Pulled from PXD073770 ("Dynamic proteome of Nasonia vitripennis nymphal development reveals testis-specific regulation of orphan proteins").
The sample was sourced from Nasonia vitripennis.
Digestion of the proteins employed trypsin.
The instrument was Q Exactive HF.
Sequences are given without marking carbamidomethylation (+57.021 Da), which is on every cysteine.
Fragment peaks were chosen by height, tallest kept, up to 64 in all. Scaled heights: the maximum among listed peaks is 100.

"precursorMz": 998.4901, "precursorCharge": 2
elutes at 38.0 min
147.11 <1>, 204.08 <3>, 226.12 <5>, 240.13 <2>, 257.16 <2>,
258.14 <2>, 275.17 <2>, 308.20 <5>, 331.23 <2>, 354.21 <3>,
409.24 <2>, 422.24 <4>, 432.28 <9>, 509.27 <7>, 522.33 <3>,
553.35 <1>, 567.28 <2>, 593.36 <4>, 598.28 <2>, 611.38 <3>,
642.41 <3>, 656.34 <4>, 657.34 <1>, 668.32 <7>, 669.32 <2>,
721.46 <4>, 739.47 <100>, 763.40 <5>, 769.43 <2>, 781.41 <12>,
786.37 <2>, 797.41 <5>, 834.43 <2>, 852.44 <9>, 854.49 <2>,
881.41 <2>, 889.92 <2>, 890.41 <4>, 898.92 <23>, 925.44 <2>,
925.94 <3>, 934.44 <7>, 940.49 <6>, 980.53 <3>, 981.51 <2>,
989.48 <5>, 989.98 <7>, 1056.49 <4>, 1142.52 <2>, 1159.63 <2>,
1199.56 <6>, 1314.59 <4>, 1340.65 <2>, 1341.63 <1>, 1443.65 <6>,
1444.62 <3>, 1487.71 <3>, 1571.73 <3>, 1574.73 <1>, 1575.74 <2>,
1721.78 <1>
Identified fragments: 147.11 -> y1 +K | 275.17 -> y2 +Q | 422.24 -> y3 +F | 509.27 -> y4 +S | 656.34 -> y5 +F | 769.43 -> y6 +L | 940.49 -> y8 +GN | 1199.56 -> y11 +GSD | 1314.59 -> y12 +D | 1443.65 -> y13 +E | 1571.73 -> y14 +K | 786.37 -> y14^2+ | 898.92 -> y16^2+ +PQ | 934.44 -> y17^2+ +A | 553.35 -> b5 | 797.41 -> b7 +ED | 1056.49 -> b10 +GSD | 1340.65 -> b13 +GNL | 1487.71 -> b14 +F | 1574.73 -> b15 +S | 925.44 -> b17^2+ +FQ | 257.16 -> y2-H2O | 258.14 -> y2-NH3 | 889.92 -> y16-H2O^2+ | 890.41 -> y16-NH3^2+ | 925.94 -> y17-NH3^2+ | 989.48 -> prec-H2O^2+ | 989.98 -> prec-NH3^2+ | 354.21 -> int PQK | 598.28 -> int PQKED | 1575.74 -> b15 iso1
Top hit: KAPQKEDGSDGNLFSFQK (almost certain)
Formula: C87H134N24O30; Theoretical neutral mass: 1994.9698 Da; Precursor mass error: -2.1 ppm; Matched intensity: 39%; Neutral mass: 1994.966 Da; Residues the ladder does not order: P3-Q4, G8-D10, G11-N12